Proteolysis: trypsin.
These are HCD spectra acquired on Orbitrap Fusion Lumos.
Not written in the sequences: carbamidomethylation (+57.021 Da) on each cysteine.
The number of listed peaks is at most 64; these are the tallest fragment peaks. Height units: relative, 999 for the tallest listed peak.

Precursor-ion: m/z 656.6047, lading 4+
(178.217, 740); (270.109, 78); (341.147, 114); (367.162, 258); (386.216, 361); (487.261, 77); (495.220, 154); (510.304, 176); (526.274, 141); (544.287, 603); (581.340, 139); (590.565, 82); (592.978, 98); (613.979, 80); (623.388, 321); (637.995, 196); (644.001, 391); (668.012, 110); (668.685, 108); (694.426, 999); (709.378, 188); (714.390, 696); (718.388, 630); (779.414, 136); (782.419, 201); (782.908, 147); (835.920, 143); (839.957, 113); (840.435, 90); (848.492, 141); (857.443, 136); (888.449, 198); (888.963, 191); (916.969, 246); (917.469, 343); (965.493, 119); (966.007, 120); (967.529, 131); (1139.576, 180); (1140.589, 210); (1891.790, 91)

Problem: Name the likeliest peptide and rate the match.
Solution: K[+114.0429]GPLIAPGPDGAPAKGDGPVGLGTPGGR (99%)

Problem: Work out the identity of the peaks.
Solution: y4 386.216, y5 487.261, y6 544.287, y8 714.390, y11 967.529, y13 1139.576, y16(2+) 718.388, y18(2+) 782.419, y20(2+) 888.449, y21(2+) 916.969, y22(2+) 965.493, y22(3+) 644.001, b4 510.304, b5 623.388, b6 694.426, b8 848.492, b18(2+) 857.443, y6-H2O 526.274, y16-H2O(2+) 709.378, internal GPD 270.109, internal PDGA 341.147, internal PGPD 367.162, internal PGPDGA 495.220, y21(2+)+i 917.469, y13+i 1140.589

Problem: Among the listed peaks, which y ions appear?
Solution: y4, y5, y6, y8, y11, y13, y16, y18, y20, y21 and y22.

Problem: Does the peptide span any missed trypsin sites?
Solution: The count is 1, after K15.

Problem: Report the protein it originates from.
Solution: Sodium- and chloride-dependent creatine transporter 1 (SLC6A8, P48029), residues 19 to 46.

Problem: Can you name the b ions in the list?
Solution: b4, b5, b6, b8 and b18.